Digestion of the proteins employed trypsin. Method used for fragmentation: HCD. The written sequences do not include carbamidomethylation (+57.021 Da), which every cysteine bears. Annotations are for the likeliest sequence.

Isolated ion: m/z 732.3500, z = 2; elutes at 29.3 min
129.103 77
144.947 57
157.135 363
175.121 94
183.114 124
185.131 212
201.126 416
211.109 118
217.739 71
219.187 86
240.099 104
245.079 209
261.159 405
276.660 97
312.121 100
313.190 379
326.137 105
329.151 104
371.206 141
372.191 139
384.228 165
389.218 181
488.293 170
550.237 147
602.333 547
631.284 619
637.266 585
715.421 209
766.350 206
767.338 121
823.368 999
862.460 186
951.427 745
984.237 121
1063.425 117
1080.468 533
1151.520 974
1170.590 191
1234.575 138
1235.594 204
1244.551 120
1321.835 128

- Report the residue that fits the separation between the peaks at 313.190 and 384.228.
  The gap comes to 71.038. The residue that fits is alanine (A), residue mass 71.037.

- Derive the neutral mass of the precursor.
  1462.685 Da, from (m/z − 1.00728) × 2.

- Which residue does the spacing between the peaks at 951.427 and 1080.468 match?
  The gap comes to 129.041. The residue that fits is glutamate (E), residue mass 129.043.

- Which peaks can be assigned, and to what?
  {"157.135": "a2", "175.121": "y1", "185.131": "b2", "313.190": "b3", "329.151": "internal QAE", "384.228": "b4", "550.237": "y4", "631.284": "y11-H2O^2", "637.266": "y5", "951.427": "y8", "1080.468": "y9", "1151.520": "y10"}

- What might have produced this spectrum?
  ALQAEQ(deam)GKSDMER
ID confidence: 0.99

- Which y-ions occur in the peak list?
  y1, y4, y5, y8, y9 and y10.

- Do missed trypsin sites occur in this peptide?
  1: after K8.

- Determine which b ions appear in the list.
  b2, b3 and b4.